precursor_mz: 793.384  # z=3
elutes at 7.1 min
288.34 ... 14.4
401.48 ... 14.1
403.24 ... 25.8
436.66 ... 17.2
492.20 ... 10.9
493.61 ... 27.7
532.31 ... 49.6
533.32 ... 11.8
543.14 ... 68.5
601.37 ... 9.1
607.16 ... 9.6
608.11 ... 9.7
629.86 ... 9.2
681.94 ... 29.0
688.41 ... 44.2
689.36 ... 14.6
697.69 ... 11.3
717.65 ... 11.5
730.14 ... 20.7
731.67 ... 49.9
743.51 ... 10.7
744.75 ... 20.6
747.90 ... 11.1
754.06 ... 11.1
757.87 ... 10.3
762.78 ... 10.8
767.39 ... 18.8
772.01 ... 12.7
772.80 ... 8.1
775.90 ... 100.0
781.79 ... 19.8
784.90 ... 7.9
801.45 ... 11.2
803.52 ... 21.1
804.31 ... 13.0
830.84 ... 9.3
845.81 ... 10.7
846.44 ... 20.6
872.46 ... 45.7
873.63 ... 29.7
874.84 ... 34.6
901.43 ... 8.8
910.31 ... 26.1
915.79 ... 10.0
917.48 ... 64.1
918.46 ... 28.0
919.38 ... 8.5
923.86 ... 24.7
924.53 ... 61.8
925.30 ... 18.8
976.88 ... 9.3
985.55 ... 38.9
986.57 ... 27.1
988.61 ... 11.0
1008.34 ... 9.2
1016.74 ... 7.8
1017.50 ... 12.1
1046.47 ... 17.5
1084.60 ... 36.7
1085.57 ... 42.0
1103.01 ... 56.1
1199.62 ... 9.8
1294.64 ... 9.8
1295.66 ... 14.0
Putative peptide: (+229.16)-DQQEAALVDM(+31.99)VNDGVEDLR
Probability: 90%
Theoretical neutral mass: 2377.1270 Da | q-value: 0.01 | From protein: Glutathione S-transferase P (GSTP1, P09211) | Organism: Homo sapiens | Order not fixed by the main ion series: E4-A5
Assignments: 917.48 y8, 1103.01 b18(2+), 731.67 b11(2+), 532.31 y4, 872.46 b6, 688.41 y6, 985.55 b7, 1084.60 b8, 874.84 b14(2+), 873.63 b6 isotope, 681.94 b10(2+), 918.46 y8 isotope, 986.57 b7 isotope, 403.24 y3, 803.52 y7, 1046.47 b17(2+), 689.36 y6 isotope, 288.34 y2, 1017.50 y18(2+), 533.32 y4 isotope, 697.69 y12(2+), 801.45 b5, 754.06 y13(2+), 988.61 b16(2+), 1199.62 b9, 1294.64 y11, 601.37 b3, 1016.74 y9

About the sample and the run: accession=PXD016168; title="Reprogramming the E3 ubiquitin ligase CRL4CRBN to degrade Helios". The sample was taken from Homo sapiens. Recorded for this sample: run type: fraction series; strain: Jurkat; material: cells; health: T-cell acute lymphoblastic leukemia cell line; time: 4 hours; tmt channels: vehicle (DMSO) x3, ALV1 1 µM, ALV2 1 µM; fraction: 15. Enzymatic digestion was performed using trypsin. Fragmentation: CID; instrument: Orbitrap Fusion Lumos. Fragments were measured at unit resolution, so match them within 0.5 m/z.